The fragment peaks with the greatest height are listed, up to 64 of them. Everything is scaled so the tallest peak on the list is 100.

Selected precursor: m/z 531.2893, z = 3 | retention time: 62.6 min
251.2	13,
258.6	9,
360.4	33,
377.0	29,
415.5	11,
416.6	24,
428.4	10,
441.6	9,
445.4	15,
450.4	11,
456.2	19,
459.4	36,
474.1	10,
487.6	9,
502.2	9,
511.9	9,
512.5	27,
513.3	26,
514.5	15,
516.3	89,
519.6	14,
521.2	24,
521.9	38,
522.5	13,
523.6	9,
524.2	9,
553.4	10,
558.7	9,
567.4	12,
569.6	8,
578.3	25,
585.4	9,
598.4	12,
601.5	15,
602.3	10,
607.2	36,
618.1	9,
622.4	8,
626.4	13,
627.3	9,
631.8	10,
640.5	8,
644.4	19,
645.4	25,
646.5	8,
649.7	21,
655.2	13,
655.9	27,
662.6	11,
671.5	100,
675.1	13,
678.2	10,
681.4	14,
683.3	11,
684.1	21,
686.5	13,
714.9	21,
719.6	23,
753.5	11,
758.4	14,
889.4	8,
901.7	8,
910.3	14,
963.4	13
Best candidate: YSWLKDLGLGPTNK, very high
Molecular formula: C74H114N18O21 | Calculated monoisotopic mass: 1590.8406 Da | Error: +3.4 ppm | Matched intensity: 34% | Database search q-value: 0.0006 | Neutral mass: 1590.846 Da | Stretches of unproven order: Y1-S2, D6-L7, P11-K14
Ions assigned:
251.2 b2
459.4 y4
516.3 y5
521.9 y10(2+)
567.4 b10(2+)
578.3 y11(2+)
607.2 b11-18(2+) or b11-17(2+)
671.5 y12(2+)
678.2 b5
686.5 y7
963.4 b8

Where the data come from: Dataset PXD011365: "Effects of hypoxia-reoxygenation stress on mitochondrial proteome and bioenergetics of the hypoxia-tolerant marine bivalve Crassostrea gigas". Taxon: Magallana gigas. Recorded for this sample: material: gill mitochondria. Protein digestion was performed with trypsin. The fragments were produced by CID. Fragment masses are of low resolution, good to about 0.5 m/z.